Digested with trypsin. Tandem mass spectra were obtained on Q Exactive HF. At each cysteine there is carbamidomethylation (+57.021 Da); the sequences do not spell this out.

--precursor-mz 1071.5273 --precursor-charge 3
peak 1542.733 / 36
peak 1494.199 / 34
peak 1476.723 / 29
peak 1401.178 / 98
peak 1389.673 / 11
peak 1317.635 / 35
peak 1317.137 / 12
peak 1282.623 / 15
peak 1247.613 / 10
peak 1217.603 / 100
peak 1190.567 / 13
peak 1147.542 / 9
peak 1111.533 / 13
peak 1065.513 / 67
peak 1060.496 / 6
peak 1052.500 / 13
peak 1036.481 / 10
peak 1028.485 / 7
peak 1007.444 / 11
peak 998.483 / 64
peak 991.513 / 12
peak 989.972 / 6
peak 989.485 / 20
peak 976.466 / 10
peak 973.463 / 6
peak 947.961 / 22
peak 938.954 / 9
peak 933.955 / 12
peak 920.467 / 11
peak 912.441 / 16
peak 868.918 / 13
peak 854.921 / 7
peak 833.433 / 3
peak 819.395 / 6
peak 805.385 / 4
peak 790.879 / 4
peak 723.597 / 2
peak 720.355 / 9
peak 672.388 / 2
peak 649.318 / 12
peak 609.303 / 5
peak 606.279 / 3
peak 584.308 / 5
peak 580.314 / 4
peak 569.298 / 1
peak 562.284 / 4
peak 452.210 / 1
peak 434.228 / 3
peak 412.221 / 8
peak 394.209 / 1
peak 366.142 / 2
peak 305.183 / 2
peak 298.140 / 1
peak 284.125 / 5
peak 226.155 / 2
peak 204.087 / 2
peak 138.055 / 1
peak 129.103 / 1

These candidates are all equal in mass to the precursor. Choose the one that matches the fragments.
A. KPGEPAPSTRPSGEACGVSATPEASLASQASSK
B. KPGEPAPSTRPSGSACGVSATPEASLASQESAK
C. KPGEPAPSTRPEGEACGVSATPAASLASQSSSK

KPGEPAPSTRPSGSACGVSATPEASLASQESAK, option B.

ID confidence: 0.99
Peak identities:
129.103 → y1-H2O
226.155 → b2
284.125 → internal PGE
298.140 → internal EPA
305.183 → y3
394.209 → b4-H2O
412.221 → b4
434.228 → y4
562.284 → y5
569.298 → internal PEASLA
580.314 → b6
609.303 → y12(2+)
649.318 → y6
720.355 → y7
790.879 → b16(2+)
819.395 → b17(2+)
833.433 → y8
868.918 → b18(2+)
912.441 → b19(2+)
920.467 → y9
938.954 → b20-H2O(2+)
947.961 → b20(2+)
989.485 → b21-H2O(2+)
989.972 → b21-NH3(2+)
991.513 → y10
998.483 → b21(2+)
1065.513 → p-H2O(3+)
1111.533 → b23(2+)
1190.567 → b25(2+)
1217.603 → y12
1282.623 → b27(2+)
1317.137 → y27(2+)
1317.635 → b28-NH3(2+)
1389.673 → y14
1401.178 → y29(2+)
1476.723 → y15
1494.199 → y31(2+)
1542.733 → y32(2+)